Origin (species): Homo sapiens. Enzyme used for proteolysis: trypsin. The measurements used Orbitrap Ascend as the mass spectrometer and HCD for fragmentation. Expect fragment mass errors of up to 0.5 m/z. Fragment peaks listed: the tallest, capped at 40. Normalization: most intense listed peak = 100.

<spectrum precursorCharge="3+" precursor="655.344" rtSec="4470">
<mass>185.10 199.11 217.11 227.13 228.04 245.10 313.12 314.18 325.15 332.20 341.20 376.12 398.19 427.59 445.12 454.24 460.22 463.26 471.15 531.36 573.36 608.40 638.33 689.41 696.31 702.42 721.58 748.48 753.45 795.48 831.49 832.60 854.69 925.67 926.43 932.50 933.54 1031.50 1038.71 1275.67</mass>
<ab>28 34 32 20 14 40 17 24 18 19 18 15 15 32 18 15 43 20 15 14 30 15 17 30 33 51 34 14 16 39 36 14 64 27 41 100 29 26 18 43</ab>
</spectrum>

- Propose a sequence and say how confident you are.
  * LLSPFMPFVTEELFQR(+10) (confidence 0.99)

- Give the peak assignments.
  932.50 y7, 702.42 y5, 460.22 y3, 1275.67 y10, 926.43 y15²⁺, 831.49 y6, 199.11 a2, 696.31 b12²⁺, 573.36 y4, 689.41 b6, 185.10 y1, 1031.50 y8, 314.18 b3, 227.13 b2, 313.12 y2, 638.33 y10²⁺, 832.60 y6 isotope